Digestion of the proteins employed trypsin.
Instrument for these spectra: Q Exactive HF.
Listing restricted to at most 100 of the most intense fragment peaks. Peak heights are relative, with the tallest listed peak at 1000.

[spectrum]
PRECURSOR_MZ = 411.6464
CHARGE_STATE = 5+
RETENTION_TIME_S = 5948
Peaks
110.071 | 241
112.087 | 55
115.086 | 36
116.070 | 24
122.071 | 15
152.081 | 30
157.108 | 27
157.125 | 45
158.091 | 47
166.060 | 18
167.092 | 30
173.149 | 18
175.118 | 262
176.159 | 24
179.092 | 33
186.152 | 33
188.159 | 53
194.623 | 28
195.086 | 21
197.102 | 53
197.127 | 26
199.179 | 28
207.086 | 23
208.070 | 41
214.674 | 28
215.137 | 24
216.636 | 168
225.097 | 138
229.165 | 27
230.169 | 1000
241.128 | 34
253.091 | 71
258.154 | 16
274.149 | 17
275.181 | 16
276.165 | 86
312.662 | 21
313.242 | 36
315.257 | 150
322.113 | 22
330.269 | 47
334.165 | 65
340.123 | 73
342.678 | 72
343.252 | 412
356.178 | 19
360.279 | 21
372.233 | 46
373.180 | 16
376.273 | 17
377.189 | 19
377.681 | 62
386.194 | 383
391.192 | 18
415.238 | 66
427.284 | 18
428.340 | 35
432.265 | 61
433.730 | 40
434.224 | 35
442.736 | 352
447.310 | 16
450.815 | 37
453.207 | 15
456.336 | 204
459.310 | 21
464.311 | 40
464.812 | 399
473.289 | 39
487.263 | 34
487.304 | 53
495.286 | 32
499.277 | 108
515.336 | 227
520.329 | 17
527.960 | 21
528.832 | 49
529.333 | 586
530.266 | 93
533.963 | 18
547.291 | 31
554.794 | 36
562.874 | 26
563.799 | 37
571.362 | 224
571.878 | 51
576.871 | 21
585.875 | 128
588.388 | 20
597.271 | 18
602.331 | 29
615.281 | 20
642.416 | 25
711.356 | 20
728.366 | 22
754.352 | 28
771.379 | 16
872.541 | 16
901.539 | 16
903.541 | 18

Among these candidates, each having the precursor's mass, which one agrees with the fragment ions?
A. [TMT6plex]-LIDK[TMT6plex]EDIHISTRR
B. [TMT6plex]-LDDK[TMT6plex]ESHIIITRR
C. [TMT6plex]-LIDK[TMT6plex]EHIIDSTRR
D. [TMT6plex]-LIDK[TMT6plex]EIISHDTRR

D, sequence [TMT6plex]-LIDK[TMT6plex]EIISHDTRR. b and y ion matches: 11 for A, 4 for B, 11 for C and 19 for D.

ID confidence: almost certain
Matched peaks:
110.07: immonium H
112.09: immonium R-NH3
157.11: y1-H2O
158.09: y1-NH3
175.12: y1
197.10: SH-CO internal
207.09: SH-H2O internal
216.64: y3++
225.10: SH internal
230.17: intact tag
253.09: HD internal
258.15: TR internal
274.15: y4++
315.26: a1
322.11: SHD-H2O internal
334.17: y5-NH3++
340.12: SHD internal
342.68: y5++
343.25: b1
373.18: DTR internal
377.19: y6-H2O++
377.68: y6-NH3++
386.19: y6++
415.24: y3-NH3
428.34: a2
432.27: y3
433.73: y7-H2O++
434.22: y7-NH3++
442.74: y7++
453.21: ISHD internal
456.34: b2
459.31: K[TMT6plex]E-CO internal
464.81: b4++
473.29: DK[TMT6plex] internal
487.30: K[TMT6plex]E internal
495.29: y10+++
499.28: y8++
520.33: b5-H2O++
529.33: b5++
530.27: y4-NH3
547.29: y4
554.79: y9-H2O++
563.80: y9++
571.36: b3
576.87: b6-H2O++
585.88: b6++
602.33: DK[TMT6plex]E internal
642.42: b7++
754.35: y6-NH3
771.38: y6